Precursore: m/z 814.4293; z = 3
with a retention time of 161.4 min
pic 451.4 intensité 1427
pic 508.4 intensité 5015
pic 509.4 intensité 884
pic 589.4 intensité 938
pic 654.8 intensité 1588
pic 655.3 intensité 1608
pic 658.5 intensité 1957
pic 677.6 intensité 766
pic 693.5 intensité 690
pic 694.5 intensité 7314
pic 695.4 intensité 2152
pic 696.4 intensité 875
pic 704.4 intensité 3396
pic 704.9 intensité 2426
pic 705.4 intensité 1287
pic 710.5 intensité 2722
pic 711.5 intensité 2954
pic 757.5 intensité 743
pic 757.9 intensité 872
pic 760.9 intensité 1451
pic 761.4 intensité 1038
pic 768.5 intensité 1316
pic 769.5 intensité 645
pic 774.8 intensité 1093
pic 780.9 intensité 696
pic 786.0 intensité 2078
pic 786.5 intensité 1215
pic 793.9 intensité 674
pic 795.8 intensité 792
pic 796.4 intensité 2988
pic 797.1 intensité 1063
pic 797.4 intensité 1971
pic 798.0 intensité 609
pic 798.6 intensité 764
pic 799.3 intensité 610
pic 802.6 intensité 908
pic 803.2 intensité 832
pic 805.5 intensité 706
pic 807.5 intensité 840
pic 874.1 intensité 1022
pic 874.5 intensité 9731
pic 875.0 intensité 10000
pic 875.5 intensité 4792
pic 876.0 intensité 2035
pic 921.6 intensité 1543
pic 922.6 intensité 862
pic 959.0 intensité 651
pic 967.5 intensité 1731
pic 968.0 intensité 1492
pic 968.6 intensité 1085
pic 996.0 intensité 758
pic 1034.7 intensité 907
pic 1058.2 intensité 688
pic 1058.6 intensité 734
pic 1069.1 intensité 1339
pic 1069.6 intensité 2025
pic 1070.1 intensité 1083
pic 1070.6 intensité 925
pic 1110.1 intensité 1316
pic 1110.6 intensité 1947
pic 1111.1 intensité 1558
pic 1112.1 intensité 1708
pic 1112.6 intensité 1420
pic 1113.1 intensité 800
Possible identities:
#1 (+304.21)-GLSDGEWQMVLNIWGK(+304.21)	firm, 99%
Theoretical neutral mass: 2440.3034 Da
Cleavages seen: 8 of 15
Protein match: Myoglobin (Mb, Q9QZ76)
Location: 2-17
Species: Rattus norvegicus
Observed mass: 2440.266 Da
Stretches of unproven order: G1-Q8
Assigned peaks:
b(13)++ 874.5
y(3)+ 694.5
y(2)+ 508.4
b(10)++ 704.4
y(3)+ M+1 695.4
b(14)++ 967.5
b(9)++ 654.8
y(5)+ 921.6
b(11)++ 760.9
y(1)+ 451.4
b(8)++ 589.4
y(6)+ 1034.7
y(2)+ M+1 509.4
y(5)+ M+1 922.6
y(4)+ 807.5
b(15)++ 996.0

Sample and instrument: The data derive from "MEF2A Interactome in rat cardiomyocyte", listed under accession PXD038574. The material is from Rattus norvegicus. Sample conditions: strain: Sprague Dawley; material: primary neonatal cardiomyocytes; treatment: anti-Flag immunoprecipitation; medium: DMEM/F12 with 10% fetal bovine serum; mixed conditions: 3 Flag-MEF2A transfected and 3 non-transfected control IPs. The protease used was trypsin. Instrument used: Orbitrap Fusion. Fragmentation used: CID. Fragments were measured at unit resolution, so match them within 0.5 m/z.